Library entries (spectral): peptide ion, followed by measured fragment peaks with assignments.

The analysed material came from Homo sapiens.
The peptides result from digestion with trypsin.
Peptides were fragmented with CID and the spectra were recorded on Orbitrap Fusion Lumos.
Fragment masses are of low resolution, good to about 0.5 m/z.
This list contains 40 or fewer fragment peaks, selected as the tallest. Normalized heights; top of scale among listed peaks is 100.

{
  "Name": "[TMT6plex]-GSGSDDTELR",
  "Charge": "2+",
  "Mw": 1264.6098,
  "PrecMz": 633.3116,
  "mz": [1111.56, 1110.60, 1109.53, 1108.52, 1107.74, 1091.58, 1036.53, 979.47, 978.45, 977.59, 960.51, 950.53, 849.45, 804.50, 749.28, 748.42, 624.41, 621.25, 618.54, 616.36, 615.32, 612.27, 611.39, 601.71, 591.30, 590.40, 589.38, 573.30, 561.39, 546.38, 518.35, 462.30, 459.31, 431.26, 416.34, 358.32, 288.25, 287.23, 271.25, 259.22],
  "intensity": [6, 10, 4, 10, 3, 13, 4, 7, 64, 3, 4, 4, 5, 13, 5, 70, 26, 5, 5, 50, 25, 5, 11, 23, 5, 100, 9, 4, 7, 3, 73, 13, 4, 3, 4, 3, 41, 3, 4, 3],
  "assignment": ["", "", "", "", "", "b9", "", "", "b8", "", "b8-H2O", "a8", "b7", "", "y6 isotope", "y6", "precursor-H2O^2+", "", "", "y5-NH3 or b5-NH3", "b5-H2O", "", "", "", "", "", "", "", "", "", "y4 or b4", "", "", "b3", "", "", "y2", "b1", "y2-NH3", "a1"]
}
Confidence: high

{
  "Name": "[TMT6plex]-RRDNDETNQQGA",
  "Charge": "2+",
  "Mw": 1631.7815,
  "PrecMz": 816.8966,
  "mz": [976.52, 887.48, 886.53, 869.50, 868.53, 844.51, 808.38, 799.97, 799.17, 796.02, 795.02, 794.29, 790.99, 789.65, 788.53, 787.06, 786.12, 781.47, 778.33, 772.68, 771.50, 764.16, 747.39, 743.99, 739.63, 738.65, 735.43, 730.62, 729.68, 679.92, 657.51, 640.43, 615.89, 601.37, 583.34, 559.48, 542.44, 500.40, 443.76, 386.35],
  "intensity": [6, 3, 36, 10, 6, 3, 100, 23, 19, 11, 10, 4, 4, 7, 6, 14, 7, 17, 5, 18, 4, 6, 6, 8, 4, 4, 7, 5, 6, 7, 10, 6, 5, 3, 4, 4, 4, 4, 4, 6],
  "assignment": ["y9", "b5 isotope", "b5", "b5-NH3", "b5-H2O", "", "precursor-H2O^2+", "", "", "", "", "", "", "", "", "", "", "", "", "b11^2+", "b4", "", "y7", "", "", "", "", "", "", "", "b3", "b3-NH3", "", "y6-NH3", "", "", "b2", "", "", "b1"]
}
Confidence: high

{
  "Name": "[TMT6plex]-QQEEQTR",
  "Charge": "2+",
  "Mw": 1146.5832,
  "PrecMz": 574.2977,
  "mz": [993.52, 992.52, 991.51, 990.53, 989.53, 973.54, 929.54, 918.48, 916.51, 872.49, 790.44, 772.44, 744.48, 716.48, 662.39, 615.41, 587.41, 565.68, 557.33, 556.46, 553.37, 552.44, 548.38, 544.41, 543.43, 542.60, 533.34, 531.35, 525.50, 496.47, 487.31, 486.39, 404.31, 387.29, 358.28, 344.27, 330.33, 259.25, 230.24, 175.18],
  "intensity": [24, 22, 30, 30, 14, 25, 6, 13, 7, 30, 25, 6, 54, 8, 8, 46, 6, 100, 19, 19, 11, 23, 5, 10, 10, 7, 38, 8, 6, 7, 8, 25, 26, 5, 20, 23, 6, 5, 14, 7],
  "assignment": ["", "", "", "", "", "b6", "", "", "", "b5", "y6", "y6-H2O", "b4", "a4", "y5", "b3", "a3", "precursor-H2O^2+", "", "", "", "", "", "", "", "", "y4", "", "", "", "b2 isotope", "b2", "y3", "y3-NH3", "b1", "", "a1", "y2-NH3", "", "y1"]
}
Confidence: high

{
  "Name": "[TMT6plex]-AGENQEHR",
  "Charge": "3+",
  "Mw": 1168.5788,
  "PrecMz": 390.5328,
  "mz": [858.46, 729.40, 602.36, 601.38, 584.37, 569.34, 552.29, 507.29, 506.59, 499.00, 498.13, 489.65, 488.32, 487.35, 442.33, 441.33, 433.21, 423.35, 421.41, 384.96, 379.25, 373.30, 370.46, 365.45, 358.39, 342.43, 333.73, 325.38, 324.77, 312.35, 309.91, 301.30, 285.38, 276.84, 276.23, 267.89, 244.34, 226.31, 175.28, 156.78],
  "intensity": [5, 4, 5, 13, 10, 7, 4, 7, 7, 8, 14, 5, 6, 39, 4, 30, 5, 4, 5, 54, 100, 16, 8, 5, 13, 17, 7, 9, 11, 27, 9, 22, 6, 20, 6, 6, 4, 4, 10, 9],
  "assignment": ["b6", "b5", "b4 isotope", "b4", "b4-NH3", "y4", "", "", "", "", "", "", "b3 isotope", "b3", "y3 isotope", "y3", "", "y3-H2O", "", "precursor-H2O^3+", "", "", "", "b5^2+", "b2", "y5^2+", "", "", "", "y2", "", "b1", "y4^2+", "", "y4-H2O^2+", "", "", "", "y1", "y2^2+"]
}
Confidence: high

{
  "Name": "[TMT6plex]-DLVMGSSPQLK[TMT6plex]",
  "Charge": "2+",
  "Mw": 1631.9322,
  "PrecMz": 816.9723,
  "mz": [1477.93, 1475.77, 1474.86, 1257.66, 1175.64, 1158.46, 1146.52, 1116.60, 1087.61, 1076.67, 1045.25, 1002.24, 989.22, 986.74, 945.41, 943.45, 919.56, 888.57, 871.09, 808.01, 806.31, 805.21, 801.40, 799.07, 795.86, 792.47, 784.95, 784.07, 781.67, 767.84, 764.84, 760.42, 745.57, 714.62, 710.86, 708.46, 688.41, 557.35, 546.35, 458.35],
  "intensity": [6, 5, 5, 7, 8, 5, 5, 5, 9, 14, 4, 6, 4, 6, 19, 8, 17, 7, 16, 12, 4, 5, 15, 14, 12, 8, 5, 5, 4, 9, 4, 4, 5, 10, 100, 8, 9, 7, 11, 9],
  "assignment": ["", "", "", "b10", "y9", "", "", "a9", "", "y8", "", "", "", "", "y7", "", "b7", "y6", "", "precursor-H2O^2+", "", "", "y5", "", "", "", "", "", "", "", "", "", "b5", "y4", "", "", "b4", "b3", "", "b2"]
}
Confidence: high

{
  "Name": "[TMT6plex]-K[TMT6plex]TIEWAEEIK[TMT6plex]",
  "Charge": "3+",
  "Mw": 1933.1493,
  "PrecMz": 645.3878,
  "mz": [1246.69, 1134.68, 1133.69, 1062.66, 949.55, 872.62, 801.59, 781.23, 780.12, 724.65, 723.67, 708.24, 688.54, 687.15, 671.52, 659.54, 636.53, 635.39, 634.68, 633.48, 629.69, 628.37, 627.42, 624.01, 618.49, 617.47, 609.89, 601.81, 600.52, 588.67, 574.39, 567.43, 558.53, 532.52, 531.86, 522.94, 489.43, 377.41, 376.32, 375.35],
  "intensity": [3, 4, 11, 6, 4, 3, 5, 3, 100, 3, 19, 3, 14, 3, 4, 30, 9, 4, 9, 8, 3, 4, 10, 41, 4, 21, 3, 5, 5, 4, 3, 38, 5, 4, 16, 3, 26, 5, 56, 3],
  "assignment": ["y8", "y7 isotope", "y7", "", "", "", "b3", "", "b9^2+", "", "b8^2+", "", "b2", "", "b2-NH3", "", "", "", "", "", "", "", "", "y8^2+", "", "", "", "", "y3-H2O", "", "", "y7^2+", "", "", "", "", "y2", "y1 isotope", "y1", ""]
}
Confidence: fairly high